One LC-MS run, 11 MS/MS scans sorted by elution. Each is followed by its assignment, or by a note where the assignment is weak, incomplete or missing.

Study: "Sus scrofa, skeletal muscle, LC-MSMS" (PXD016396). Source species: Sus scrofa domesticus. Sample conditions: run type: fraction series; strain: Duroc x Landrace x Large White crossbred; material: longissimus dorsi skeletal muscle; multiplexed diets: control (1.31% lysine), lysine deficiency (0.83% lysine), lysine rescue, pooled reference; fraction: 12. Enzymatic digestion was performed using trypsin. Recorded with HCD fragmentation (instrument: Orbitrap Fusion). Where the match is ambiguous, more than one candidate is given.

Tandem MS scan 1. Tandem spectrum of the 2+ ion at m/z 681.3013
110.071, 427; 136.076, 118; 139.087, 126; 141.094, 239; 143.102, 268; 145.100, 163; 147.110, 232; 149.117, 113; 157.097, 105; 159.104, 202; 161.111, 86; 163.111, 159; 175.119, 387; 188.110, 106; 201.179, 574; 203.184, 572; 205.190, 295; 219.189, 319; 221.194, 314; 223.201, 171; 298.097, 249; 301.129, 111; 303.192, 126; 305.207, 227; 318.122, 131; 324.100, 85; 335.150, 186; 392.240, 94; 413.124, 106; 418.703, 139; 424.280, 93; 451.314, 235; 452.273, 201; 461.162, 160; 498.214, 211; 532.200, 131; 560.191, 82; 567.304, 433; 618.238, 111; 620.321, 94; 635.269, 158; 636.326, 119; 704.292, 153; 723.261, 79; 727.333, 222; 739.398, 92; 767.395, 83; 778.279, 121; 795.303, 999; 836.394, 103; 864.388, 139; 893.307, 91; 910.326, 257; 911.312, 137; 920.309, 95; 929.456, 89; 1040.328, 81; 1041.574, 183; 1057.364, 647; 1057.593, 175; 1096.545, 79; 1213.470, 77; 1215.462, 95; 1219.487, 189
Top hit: (+304.21)-FDC(+57.02)HYC(+57.02)R
Confidence in the match: 0.99
Close rivals: none close
Identified fragments:
795.303 → y5
567.304 → b2
110.071 → immonium H
175.119 → y1
910.326 → y6
727.333 → b3
498.214 → y3
452.273 → b1
335.150 → y2
461.162 → C(+57.02)HY internal
635.269 → y4
864.388 → b4
318.122 → y2-NH3
778.279 → y5-NH3
136.076 → immonium Y
618.238 → y4-NH3
413.124 → DC(+57.02)H internal
836.394 → a4
424.280 → a1
893.307 → y6-NH3

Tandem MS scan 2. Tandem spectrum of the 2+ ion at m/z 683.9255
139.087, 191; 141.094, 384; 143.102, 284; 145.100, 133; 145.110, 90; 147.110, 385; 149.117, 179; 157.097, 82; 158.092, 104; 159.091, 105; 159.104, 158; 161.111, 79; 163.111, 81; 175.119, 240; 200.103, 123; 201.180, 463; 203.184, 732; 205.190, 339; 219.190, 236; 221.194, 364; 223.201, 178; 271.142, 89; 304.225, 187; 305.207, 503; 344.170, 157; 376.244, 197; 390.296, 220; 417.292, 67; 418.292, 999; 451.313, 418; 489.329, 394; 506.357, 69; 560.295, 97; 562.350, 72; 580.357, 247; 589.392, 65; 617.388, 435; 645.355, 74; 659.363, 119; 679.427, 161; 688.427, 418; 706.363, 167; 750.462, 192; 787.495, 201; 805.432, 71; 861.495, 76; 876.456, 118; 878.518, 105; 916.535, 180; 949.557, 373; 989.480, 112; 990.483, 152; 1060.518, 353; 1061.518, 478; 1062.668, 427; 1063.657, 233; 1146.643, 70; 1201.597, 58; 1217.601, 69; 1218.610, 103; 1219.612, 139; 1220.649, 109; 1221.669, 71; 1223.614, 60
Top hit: (+304.21)-IAQAVEK(+304.21)
Confidence in the match: 0.99
Close rivals: none close
Identified fragments:
418.292 → b1
617.388 → b3
688.427 → b4
451.313 → y1
489.329 → b2
949.557 → y6
580.357 → y2
390.296 → a1
787.495 → b5
750.462 → y4
916.535 → b6
679.427 → y3
878.518 → y5
861.495 → y5-NH3
562.350 → y2-H2O
589.392 → a3

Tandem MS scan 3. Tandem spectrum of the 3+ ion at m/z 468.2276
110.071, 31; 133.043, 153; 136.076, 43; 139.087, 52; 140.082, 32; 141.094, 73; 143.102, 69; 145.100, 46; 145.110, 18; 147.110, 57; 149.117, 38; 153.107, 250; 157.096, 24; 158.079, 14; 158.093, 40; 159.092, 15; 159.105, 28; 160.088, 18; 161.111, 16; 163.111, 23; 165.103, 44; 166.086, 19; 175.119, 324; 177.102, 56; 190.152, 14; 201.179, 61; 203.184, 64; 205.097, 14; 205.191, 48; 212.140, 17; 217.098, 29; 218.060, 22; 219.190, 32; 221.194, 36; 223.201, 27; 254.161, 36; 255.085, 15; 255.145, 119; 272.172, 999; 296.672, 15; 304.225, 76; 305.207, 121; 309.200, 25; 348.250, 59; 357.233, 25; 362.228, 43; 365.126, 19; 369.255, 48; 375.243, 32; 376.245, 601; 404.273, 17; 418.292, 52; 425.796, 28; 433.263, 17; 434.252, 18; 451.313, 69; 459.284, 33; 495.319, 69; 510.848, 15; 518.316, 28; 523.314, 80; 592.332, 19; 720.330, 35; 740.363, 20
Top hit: (+304.21)-AFC(+57.02)GFEDPR
Confidence in the match: 0.98
Close rivals: none close
Identified fragments:
272.172 → y2
376.245 → b1
175.119 → y1
133.043 → immonium C(cam)
255.145 → y2-NH3
523.314 → b2
495.319 → a2
348.250 → a1
177.102 → GF-CO internal
158.093 → y1-NH3
254.161 → y2-H2O
720.330 → y6
218.060 → C(+57.02)G internal
740.363 → b4
365.126 → FC(+57.02)G internal
205.097 → GF internal

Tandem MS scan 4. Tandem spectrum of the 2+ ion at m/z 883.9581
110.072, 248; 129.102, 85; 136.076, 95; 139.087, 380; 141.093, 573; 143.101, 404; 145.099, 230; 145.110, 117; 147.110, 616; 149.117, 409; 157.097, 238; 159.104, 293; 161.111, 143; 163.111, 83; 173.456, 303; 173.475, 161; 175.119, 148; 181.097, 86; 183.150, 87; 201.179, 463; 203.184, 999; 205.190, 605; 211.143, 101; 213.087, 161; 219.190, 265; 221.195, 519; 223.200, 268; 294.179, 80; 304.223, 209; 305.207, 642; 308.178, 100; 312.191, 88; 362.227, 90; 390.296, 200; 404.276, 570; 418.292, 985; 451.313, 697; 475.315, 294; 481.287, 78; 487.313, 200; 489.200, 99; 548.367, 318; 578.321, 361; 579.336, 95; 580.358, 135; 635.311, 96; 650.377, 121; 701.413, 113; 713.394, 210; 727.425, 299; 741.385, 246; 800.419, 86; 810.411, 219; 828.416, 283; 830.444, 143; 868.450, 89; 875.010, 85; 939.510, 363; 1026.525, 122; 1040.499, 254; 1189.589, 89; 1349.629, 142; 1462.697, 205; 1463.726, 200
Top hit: (+304.21)-IC(+57.02)YSPDFEK(+304.21)
Confidence in the match: 0.50
Close rivals: (+304.21)-LC(+57.02)YSPDFEK(+304.21), probability 0.50
The I/L forms fit the peaks equally well.
Identified fragments (best match):
418.292 → b1
451.313 → y1
939.510 → y5
578.321 → b2
727.425 → y3
828.416 → b4
1040.499 → b6
741.385 → b3
810.411 → b4-H2O
713.394 → a3
390.296 → a1
1349.629 → y8
580.358 → y2
1026.525 → y6
136.076 → immonium Y
1189.589 → y7
800.419 → a4

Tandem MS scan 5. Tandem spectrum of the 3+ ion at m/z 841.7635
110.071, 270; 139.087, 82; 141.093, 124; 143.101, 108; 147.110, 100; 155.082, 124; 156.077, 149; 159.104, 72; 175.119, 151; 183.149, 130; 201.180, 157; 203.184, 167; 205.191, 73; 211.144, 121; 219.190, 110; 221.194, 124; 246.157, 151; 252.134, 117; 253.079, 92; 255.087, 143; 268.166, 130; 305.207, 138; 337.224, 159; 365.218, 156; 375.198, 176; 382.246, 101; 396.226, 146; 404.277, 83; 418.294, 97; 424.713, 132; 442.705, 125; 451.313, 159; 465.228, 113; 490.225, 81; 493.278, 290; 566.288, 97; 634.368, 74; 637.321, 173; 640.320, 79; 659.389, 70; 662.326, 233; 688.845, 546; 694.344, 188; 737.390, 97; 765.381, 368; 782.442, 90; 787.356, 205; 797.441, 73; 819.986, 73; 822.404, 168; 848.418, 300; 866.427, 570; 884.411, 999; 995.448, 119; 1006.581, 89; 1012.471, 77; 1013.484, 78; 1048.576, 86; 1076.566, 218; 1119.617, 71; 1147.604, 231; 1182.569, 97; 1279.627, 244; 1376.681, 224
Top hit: (+304.21)-C(+57.02)TAGATPLAPPGLQPPAEDEAR
Confidence in the match: 0.99
Close rivals: none close
Identified fragments:
884.411 → y8
866.427 → b6
688.845 → y13²⁺
765.381 → b5
848.418 → b6-H2O
493.278 → PPGLQ internal
1279.627 → y12
1147.604 → b9
1376.681 → y13
1076.566 → b8
787.356 → y7
694.344 → b4
375.198 → y3
637.321 → b3
365.218 → PPGL internal
175.119 → y1
246.157 → y2
396.226 → PGLQ internal
268.166 → PGL internal
183.149 → PL-CO internal
442.705 → y8²⁺
155.082 → PG internal
211.144 → PL internal
995.448 → y9-NH3
252.134 → PPG internal
737.390 → a5
566.288 → b2
1182.569 → y11
1048.576 → a8
490.225 → y4
640.320 → y12²⁺
1013.484 → y9+i
1012.471 → y9
1119.617 → a9

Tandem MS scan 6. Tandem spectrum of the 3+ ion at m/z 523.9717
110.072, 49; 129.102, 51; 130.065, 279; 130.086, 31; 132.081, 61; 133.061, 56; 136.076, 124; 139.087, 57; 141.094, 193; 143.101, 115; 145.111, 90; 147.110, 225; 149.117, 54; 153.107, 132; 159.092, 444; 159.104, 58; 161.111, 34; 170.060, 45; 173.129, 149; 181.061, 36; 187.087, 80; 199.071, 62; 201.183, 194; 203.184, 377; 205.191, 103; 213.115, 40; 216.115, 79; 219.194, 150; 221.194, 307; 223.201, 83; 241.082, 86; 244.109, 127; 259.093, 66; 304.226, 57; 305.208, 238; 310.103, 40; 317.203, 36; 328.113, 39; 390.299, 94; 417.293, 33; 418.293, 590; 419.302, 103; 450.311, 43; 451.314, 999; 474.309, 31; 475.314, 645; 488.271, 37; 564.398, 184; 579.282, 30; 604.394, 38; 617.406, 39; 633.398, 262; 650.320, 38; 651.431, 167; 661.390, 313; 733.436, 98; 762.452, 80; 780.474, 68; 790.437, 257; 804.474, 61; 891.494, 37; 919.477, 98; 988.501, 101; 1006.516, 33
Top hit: (+304.21)-LGWEESLK(+304.21)
Confidence in the match: 0.99
Close rivals: none close
Identified fragments:
451.314 → y1
475.314 → b2
418.293 → b1
159.092 → immonium W
661.390 → b3
633.398 → a3
790.437 → b4
305.208 → intact tag
564.398 → y2
651.431 → y3
244.109 → GW internal
988.501 → b6-H2O
919.477 → b5
390.299 → a1
241.082 → EE-H2O internal
762.452 → y4-H2O
780.474 → y4
259.093 → EE internal
891.494 → y5-H2O
1006.516 → b6

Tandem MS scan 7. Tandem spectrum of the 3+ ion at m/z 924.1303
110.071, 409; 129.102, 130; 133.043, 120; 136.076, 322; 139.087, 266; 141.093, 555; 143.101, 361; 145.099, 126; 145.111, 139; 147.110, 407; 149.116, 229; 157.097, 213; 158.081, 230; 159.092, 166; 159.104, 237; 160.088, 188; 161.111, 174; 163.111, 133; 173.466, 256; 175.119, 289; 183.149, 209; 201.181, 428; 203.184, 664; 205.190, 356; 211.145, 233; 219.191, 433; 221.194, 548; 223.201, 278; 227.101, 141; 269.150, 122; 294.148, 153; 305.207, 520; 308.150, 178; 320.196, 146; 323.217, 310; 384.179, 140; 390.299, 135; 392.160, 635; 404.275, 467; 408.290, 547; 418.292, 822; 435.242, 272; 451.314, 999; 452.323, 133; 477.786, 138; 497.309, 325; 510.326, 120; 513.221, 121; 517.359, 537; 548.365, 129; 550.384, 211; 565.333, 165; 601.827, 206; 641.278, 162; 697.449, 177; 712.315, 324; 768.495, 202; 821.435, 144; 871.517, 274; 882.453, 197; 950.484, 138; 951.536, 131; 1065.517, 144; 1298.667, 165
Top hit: (+304.21)-LM(+15.99)AGQEDSNGC(+57.02)INYEAFVK(+304.21)
Confidence in the match: 0.90
Close rivals: none close
Identified fragments:
451.314 → y1
418.292 → b1
136.076 → immonium Y
550.384 → y2
768.495 → y4
697.449 → y3
565.333 → b2
1065.517 → b7
821.435 → b5
950.484 → b6
390.299 → a1
133.043 → immonium C(cam)

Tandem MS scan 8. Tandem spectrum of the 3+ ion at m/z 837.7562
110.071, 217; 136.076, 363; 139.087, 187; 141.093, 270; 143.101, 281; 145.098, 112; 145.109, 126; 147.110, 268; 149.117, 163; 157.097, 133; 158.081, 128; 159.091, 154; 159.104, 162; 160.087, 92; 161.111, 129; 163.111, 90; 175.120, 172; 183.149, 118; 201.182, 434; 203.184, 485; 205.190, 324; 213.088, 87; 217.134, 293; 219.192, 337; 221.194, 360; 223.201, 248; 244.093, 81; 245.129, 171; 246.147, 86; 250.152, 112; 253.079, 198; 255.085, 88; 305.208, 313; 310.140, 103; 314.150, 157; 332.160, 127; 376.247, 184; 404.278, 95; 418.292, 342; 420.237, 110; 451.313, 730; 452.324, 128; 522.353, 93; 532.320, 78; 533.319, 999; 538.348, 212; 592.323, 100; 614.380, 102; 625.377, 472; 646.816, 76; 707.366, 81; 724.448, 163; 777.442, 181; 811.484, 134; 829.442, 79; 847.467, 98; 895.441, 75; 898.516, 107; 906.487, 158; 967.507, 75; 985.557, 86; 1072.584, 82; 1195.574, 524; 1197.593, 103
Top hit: (+304.21)-LDPFESSDPFSSSSVSSK(+304.21)
Confidence in the match: 0.99
Close rivals: none close
Identified fragments:
533.319 → b2
451.313 → y1
1195.574 → b8
625.377 → y3
418.292 → b1
538.348 → y2
777.442 → b4
724.448 → y4
906.487 → b5
314.150 → PFS-H2O internal
811.484 → y5
332.160 → PFS internal
898.516 → y6
985.557 → y7
1072.584 → y8
707.366 → y11-H2O²⁺

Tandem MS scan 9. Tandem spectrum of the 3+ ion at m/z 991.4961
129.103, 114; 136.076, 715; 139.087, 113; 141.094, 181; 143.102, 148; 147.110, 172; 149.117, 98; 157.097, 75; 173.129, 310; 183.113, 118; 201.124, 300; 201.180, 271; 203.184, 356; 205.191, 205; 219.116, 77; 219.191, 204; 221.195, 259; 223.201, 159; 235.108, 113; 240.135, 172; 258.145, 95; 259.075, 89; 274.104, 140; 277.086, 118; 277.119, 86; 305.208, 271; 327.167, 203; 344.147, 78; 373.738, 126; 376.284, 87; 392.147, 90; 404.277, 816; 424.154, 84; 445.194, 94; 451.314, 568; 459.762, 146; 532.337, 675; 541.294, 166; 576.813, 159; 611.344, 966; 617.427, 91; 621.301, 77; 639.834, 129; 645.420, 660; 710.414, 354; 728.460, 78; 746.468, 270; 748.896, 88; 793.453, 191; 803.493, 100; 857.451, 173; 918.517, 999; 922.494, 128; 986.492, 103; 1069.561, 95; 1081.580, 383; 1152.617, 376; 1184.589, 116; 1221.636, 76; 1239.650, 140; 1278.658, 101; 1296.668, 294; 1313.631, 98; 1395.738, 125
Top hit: (+304.21)-VQITGDYASGVTVEDFEM(+15.99)VC(+57.02)K(+304.21)
Confidence in the match: 0.99
Close rivals: none close
Identified fragments:
918.517 → b6
611.344 → y2
404.277 → b1
136.076 → immonium Y
532.337 → b2
645.420 → b3
451.314 → y1
1081.580 → b7
1152.617 → b8
710.414 → y3
173.129 → VT-CO internal
201.124 → VT internal
1296.668 → b10
746.468 → b4
793.453 → y4-CH4SO
857.451 → y4
240.135 → GVT-H2O internal
274.104 → TGD internal
1239.650 → b9
922.494 → y5-CH4SO
1395.738 → b11
277.086 → EM(+15.99) internal
183.113 → VT-H2O internal
1184.589 → y7-CH4SO
129.103 → GV-CO internal
235.108 → YA internal
986.492 → y5
1278.658 → b10-H2O
803.493 → b5
1313.631 → y8-CH4SO
1069.561 → y6-CH4SO
258.145 → GVT internal
445.194 → TVED internal
617.427 → a3
392.147 → EDF internal
259.075 → EM(+15.99)-H2O internal
376.284 → a1
277.119 → FE internal
424.154 → FEM(+15.99) internal
728.460 → b4-H2O
344.147 → VED internal
1221.636 → b9-H2O
157.097 → GV internal

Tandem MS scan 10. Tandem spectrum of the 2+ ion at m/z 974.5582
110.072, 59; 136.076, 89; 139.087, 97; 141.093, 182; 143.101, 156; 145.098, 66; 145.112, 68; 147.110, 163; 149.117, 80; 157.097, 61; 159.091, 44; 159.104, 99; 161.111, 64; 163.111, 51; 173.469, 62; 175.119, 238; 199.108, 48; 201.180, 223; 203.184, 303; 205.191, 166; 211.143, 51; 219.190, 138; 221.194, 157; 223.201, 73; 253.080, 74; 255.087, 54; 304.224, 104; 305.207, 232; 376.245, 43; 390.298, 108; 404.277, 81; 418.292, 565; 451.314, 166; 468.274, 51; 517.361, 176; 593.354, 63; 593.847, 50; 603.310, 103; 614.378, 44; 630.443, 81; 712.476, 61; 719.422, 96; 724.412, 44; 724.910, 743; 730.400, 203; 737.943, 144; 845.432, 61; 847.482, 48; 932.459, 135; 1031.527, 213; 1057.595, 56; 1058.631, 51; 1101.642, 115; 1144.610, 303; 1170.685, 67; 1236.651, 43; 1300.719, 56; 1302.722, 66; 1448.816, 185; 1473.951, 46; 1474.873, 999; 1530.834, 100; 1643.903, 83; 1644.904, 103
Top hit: (+304.21)-LSGGIDFNQPLIITR
Confidence in the match: 0.90
Close rivals: none close
Identified fragments:
418.292 → b1
175.119 → y1
1101.642 → y9
390.298 → a1
1530.834 → y14
712.476 → y6
847.482 → b6
1236.651 → b9

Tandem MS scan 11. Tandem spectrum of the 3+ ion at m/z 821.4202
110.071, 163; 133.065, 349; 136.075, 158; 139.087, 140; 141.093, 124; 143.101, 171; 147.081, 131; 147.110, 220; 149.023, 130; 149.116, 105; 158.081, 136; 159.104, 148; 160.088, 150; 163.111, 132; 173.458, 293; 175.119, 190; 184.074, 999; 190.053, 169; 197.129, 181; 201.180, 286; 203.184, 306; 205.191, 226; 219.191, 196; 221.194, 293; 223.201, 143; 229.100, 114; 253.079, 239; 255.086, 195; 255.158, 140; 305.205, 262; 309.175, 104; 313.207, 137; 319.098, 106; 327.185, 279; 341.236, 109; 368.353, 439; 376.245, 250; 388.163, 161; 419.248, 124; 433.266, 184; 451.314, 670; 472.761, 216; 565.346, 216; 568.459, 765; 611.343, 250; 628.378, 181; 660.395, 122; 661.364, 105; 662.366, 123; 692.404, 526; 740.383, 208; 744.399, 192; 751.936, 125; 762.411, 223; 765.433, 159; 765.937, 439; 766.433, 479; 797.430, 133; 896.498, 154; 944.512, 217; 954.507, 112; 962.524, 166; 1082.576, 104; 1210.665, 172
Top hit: (+304.21)-AGPMTVTVGETC(+57.02)TLEC(+57.02)K(+304.21)
Confidence in the match: 0.99
Close rivals: none close
Identified fragments:
451.314 → y1
376.245 → b1
611.343 → y2
762.411 → b5
944.512 → b7-H2O
740.383 → y3
744.399 → b5-H2O
433.266 → b2
962.524 → b7
954.507 → y5
661.364 → b4